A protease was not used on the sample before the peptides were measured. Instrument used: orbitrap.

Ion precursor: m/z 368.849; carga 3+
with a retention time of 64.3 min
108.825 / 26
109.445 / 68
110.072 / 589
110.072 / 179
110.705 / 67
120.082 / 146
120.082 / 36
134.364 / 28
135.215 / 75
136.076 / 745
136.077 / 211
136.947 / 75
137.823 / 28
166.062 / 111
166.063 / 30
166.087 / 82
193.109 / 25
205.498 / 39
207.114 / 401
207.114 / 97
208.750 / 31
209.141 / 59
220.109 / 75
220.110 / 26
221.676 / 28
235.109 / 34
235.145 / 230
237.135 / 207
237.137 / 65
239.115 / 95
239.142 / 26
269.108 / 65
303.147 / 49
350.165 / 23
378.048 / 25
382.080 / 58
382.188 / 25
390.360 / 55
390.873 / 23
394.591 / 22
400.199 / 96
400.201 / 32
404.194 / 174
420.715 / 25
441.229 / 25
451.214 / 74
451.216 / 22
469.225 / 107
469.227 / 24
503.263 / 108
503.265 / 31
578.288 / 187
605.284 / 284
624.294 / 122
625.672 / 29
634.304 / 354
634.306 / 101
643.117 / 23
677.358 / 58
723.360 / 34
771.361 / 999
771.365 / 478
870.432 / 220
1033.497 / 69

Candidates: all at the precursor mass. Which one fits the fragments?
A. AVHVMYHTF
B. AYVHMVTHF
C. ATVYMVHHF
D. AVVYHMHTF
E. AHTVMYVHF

AYVHMVTHF, labeled B.

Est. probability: 0.99
Peak labels:
- 771.361: y6
- 136.076: imm. Y
- 110.072: imm. H
- 207.114: a2
- 634.304: y5
- 870.432: y7
- 237.135: internal-VH
- 404.194: y3
- 120.082: imm. F
- 503.263: y4
- 469.225: internal-HMVT
- 400.199: internal-YVH
- 239.115: internal-TH
- 166.087: y1
- 1033.497: y8
- 269.108: internal-HM
- 209.141: internal-VH-CO
- 303.147: y2
- 235.109: b2